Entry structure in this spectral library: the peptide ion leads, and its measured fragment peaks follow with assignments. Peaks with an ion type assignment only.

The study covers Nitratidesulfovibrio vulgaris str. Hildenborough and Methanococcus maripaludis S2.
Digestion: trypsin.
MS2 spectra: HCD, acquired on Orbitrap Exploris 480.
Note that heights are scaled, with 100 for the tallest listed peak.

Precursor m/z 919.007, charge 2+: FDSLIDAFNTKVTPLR
120.081/30 [F immonium],
173.129/11 [int SL-28],
175.120/27 [y_1],
201.124/13 [int SL],
263.104/19 [b_2],
298.142/8 [int DSL-18],
316.152/7 [int DSL],
332.126/24 [b_3-18],
350.136/44 [b_3],
385.259/26 [y_3],
429.236/10 [int DSLI],
435.226/17 [a_4],
445.210/28 [b_4-18],
463.221/19 [b_4],
486.307/30 [y_4],
573.837/12 [y_10^2],
585.376/16 [y_5],
687.893/18 [y_12^2],
713.470/13 [y_6],
744.439/9 [y_13^2],
762.374/7 [b_7],
787.954/29 [y_14^2],
814.524/17 [y_7],
845.465/8 [y_15^2],
909.989/21 [parent-18^2],
928.564/34 [y_8],
1075.632/43 [y_9],
1146.671/40 [y_10],
1244.660/9 [y_11-17],
1261.698/100 [y_11],
1374.781/37 [y_12]
Confidence: firm, 99%

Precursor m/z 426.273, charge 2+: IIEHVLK
110.071/9 [H immonium],
129.102/55 [y_1-18],
130.087/18 [y_1-17],
147.113/31 [y_1],
199.181/62 [a_2],
227.176/13 [b_2],
237.136/7 [int HV],
242.187/12 [y_2-18],
247.143/4 [b_4^2],
249.099/4 [int EH-18],
260.197/8 [y_2],
267.109/16 [int EH],
348.168/9 [int EHV-18],
359.267/13 [y_3],
366.178/34 [int EHV],
369.730/15 [y_6^2],
380.193/14 [int IEH],
417.754/3 [parent-17^2],
479.262/30 [int IEHV],
493.276/8 [b_4],
496.326/22 [y_4],
564.352/6 [a_5],
592.347/21 [b_5],
607.357/15 [y_5-18],
625.368/100 [y_5],
738.453/72 [y_6]
Confidence: firm, 99%